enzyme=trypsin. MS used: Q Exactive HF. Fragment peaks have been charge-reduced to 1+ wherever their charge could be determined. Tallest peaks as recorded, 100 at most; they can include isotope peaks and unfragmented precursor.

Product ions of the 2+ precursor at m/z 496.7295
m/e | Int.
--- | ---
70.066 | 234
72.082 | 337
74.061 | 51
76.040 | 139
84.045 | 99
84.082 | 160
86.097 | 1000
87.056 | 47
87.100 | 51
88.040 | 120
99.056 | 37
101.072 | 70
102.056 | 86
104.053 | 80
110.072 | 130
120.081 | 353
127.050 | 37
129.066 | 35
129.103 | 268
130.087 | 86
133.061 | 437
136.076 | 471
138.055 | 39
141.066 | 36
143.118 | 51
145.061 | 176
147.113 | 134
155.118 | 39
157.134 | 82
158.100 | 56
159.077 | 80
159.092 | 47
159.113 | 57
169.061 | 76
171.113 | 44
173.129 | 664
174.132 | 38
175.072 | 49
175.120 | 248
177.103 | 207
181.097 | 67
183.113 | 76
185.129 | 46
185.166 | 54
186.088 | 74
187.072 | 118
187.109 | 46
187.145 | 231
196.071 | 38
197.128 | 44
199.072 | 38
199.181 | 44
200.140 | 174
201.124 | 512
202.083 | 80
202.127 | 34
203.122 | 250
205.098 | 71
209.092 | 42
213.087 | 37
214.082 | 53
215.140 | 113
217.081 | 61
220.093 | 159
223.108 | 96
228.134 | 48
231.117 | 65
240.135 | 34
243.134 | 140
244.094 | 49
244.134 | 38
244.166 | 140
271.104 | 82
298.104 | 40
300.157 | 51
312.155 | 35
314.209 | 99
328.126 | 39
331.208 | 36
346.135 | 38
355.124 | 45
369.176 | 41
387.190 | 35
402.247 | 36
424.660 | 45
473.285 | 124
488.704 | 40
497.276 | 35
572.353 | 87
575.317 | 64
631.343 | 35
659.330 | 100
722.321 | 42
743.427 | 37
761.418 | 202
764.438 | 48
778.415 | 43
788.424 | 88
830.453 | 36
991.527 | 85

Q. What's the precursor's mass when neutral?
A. Using (m/z − 1.00728) × 2, the mass is 991.444 Da.

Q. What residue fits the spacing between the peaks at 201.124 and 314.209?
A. They sit 113.085 apart, and that matches leucine or isoleucine (L/I) (residue mass 113.084).

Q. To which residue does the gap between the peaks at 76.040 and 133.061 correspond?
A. The residue matching the gap of 57.021 is glycine (G), residue mass 57.021.

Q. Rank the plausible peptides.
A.
* SLLEGEGSSGG: 98%

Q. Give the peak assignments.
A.
* 76.040 = y1
* 84.045 = imm(E-H2O)
* 86.097 = imm(L/I)
* 87.100 = imm(L/I) isotope
* 102.056 = imm(E)
* 133.061 = y2
* 173.129 = a2
* 174.132 = a2 isotope
* 183.113 = b2-H2O
* 201.124 = b2
* 202.083 = y3-H2O
* 202.127 = b2 isotope
* 220.093 = y3
* 244.094 = internal-GEG
* 300.157 = internal-LEG
* 314.209 = b3
* 346.135 = y5-H2O

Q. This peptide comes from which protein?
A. Keratin, type I cytoskeletal 10 (KRT10, P13645, Homo sapiens), residues 451 to 461.

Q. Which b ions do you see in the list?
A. b2 and b3.

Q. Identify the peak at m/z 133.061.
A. m/z 133.061 is due to y2, that is, the last 2 residues (GG), charge 1+.

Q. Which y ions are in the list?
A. y1, y2 and y3.